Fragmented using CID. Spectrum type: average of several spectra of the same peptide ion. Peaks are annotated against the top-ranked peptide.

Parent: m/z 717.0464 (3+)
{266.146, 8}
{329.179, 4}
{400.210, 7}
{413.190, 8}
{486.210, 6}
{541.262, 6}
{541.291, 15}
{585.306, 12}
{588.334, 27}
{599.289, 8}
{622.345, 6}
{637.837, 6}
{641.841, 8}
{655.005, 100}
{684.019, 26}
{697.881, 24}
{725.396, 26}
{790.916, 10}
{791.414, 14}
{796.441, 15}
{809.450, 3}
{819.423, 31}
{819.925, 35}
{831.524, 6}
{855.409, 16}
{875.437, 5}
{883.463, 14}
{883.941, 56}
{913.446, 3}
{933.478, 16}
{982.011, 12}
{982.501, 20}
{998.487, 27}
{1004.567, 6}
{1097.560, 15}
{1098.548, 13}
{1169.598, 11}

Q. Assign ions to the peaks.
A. 266.146 is b3-H2O, 588.334 is y5, 655.005 is y19 3+, 684.019 is y20 3+, 697.881 is y13 2+, 725.396 is y6, 790.916 is y15 2+, 791.414 is y15 2+ isotope, 796.441 is y7, 819.423 is y16 2+, 819.925 is y16 2+ isotope, 875.437 is y17-NH3 2+, 883.463 is y8, 883.941 is y17 2+, 933.478 is y18 2+, 982.011 is y19 2+, 982.501 is y19 2+ isotope, 998.487 is y9, 1097.560 is y10, 1098.548 is y10 isotope

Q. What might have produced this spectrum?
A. VSPVEGGELLAVDSAHSNIVR
Confidence in the match: high, 99%